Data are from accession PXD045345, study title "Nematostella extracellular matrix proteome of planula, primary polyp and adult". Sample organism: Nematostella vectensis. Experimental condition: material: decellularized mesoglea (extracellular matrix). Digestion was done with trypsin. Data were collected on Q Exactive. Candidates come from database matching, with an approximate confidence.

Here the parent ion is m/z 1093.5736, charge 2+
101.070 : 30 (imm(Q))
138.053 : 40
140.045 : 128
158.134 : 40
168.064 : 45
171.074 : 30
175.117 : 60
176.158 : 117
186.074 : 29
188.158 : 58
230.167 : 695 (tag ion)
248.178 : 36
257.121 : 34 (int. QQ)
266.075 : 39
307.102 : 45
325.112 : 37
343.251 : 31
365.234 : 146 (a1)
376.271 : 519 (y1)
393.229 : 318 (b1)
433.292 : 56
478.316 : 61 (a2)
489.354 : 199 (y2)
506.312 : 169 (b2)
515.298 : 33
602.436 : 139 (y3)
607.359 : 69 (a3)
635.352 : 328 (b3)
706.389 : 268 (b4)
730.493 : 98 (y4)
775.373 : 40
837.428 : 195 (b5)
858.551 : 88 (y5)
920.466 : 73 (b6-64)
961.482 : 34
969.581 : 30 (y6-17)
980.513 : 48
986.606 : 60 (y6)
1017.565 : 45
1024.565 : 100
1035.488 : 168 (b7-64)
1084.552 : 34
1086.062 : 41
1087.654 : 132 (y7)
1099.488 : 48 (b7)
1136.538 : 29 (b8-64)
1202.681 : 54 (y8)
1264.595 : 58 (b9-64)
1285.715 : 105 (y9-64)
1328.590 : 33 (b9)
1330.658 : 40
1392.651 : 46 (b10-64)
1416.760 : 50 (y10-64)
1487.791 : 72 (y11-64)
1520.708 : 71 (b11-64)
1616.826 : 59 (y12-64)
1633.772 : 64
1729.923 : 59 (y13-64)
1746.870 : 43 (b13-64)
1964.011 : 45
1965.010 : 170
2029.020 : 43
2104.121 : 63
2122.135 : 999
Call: (tmt)-YLEAMM(ox)DTQQQLIK(tmt) - 98%
Elemental formula: C90[13C]8H162N20[15N]2O29S2
Calculated mass: 2185.1529 Da
Precursor mass error: -9.2 ppm
Share of listed intensity explained: 64%
Backbone bonds with an ion: 13 of 13
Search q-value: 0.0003
From protein: Sorting nexin-2 (NEMVEDRAFT_v1g134716, A7SW17)
Location: 365-378
Organism: Nematostella vectensis
Residues whose order the peaks leave open: none